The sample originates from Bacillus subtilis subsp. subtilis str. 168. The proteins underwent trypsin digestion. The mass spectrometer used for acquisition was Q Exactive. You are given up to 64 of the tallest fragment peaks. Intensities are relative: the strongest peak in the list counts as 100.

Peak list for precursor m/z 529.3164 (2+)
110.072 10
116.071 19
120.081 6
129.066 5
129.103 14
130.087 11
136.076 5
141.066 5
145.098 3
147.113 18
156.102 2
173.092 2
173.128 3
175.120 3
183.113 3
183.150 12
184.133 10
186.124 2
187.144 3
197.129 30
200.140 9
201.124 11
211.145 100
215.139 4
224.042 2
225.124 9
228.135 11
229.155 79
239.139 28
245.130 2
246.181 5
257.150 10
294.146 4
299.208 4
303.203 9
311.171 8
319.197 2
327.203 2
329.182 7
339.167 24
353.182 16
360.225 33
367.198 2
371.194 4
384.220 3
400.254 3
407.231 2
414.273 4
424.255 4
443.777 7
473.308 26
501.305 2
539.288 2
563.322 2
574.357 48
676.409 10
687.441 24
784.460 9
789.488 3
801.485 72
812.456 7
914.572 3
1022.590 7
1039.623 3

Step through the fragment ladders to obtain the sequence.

Precursor neutral mass is 1056.618 Da (m/z 529.3164, charge state 2+).

Starting from water plus a proton (19.018), the y series reads from the C-terminus:
y1 147.113: +128.095 = K
y2 246.181: +99.068 = V
y3 303.203: +57.022 = G
y4 360.225: +57.022 = G
y5 473.308: +113.083 = L/I
y6 574.357: +101.049 = T
y7 687.441: +113.084 = L/I
y8 801.485: +114.044 = N
y9 914.572: +113.087 = L/I
Last y ion to MH+: 143.05 = E(+14.02)

b-ion ladder, read starting at the N-terminus, from a single proton (1.007):
b2 257.150: +256.143 = possibly K + Q (order not shown)
b3 371.194: +114.044 = N
b 812.456: +441.262 = unidentified residues
Step from the final b ion to the whole peptide (MH+ - H2O): 227.16 = possibly K + V (order not shown)

So the match is E[+14.0157]LNLTLGGVK, and its mass works out to 1056.618 Da. Caveat: nothing in these steps tells L from I.

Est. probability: 90%
Fragment assignments: 229.155 -> a2 | 801.485 -> y8 | 574.357 -> y6 | 360.225 -> y4 | 197.129 -> LT-H2O internal | 239.139 -> b2-H2O | 473.308 -> y5 | 687.441 -> y7 | 116.071 -> a1 | 147.113 -> y1 | 353.182 -> b3-H2O | 129.103 -> y1-H2O | 228.135 -> LN internal | 130.087 -> y1-NH3 | 257.150 -> b2 | 200.140 -> LN-CO internal | 784.460 -> y8-NH3 | 303.203 -> y3 | 311.171 -> NLT-H2O internal | 329.182 -> NLT internal | 812.456 -> b8 | 246.181 -> y2 | 215.139 -> LT internal | 371.194 -> b3 | 914.572 -> y9 | 187.144 -> LT-CO internal | 327.203 -> LGGV internal